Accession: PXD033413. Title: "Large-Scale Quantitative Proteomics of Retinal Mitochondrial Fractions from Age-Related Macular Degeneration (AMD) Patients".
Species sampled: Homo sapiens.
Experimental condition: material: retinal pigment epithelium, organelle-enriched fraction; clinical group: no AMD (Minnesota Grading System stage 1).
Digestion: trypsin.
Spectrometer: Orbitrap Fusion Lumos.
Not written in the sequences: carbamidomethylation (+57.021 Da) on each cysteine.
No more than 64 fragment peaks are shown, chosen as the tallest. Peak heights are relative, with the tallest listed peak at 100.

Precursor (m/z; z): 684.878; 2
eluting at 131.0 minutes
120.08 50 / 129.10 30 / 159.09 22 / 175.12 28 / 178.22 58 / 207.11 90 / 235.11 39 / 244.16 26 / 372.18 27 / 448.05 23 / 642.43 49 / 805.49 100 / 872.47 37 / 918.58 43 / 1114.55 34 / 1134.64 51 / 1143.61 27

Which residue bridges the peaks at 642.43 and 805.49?
The spacing of 163.06 matches tyrosine (Y), whose residue mass is 163.06.

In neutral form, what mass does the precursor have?
Multiplying (m/z − 1.00728) by 2 gives a neutral mass of 1367.741 Da.

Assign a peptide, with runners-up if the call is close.
SFTDLYIQIIR
Conf.: 0.99
Not ruled out: none close

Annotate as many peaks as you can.
175.12 -> y1, 642.43 -> y5, 805.49 -> y6, 918.58 -> y7, 1134.64 -> y9, 235.11 -> b2, 207.11 -> a2, 120.08 -> imm(F)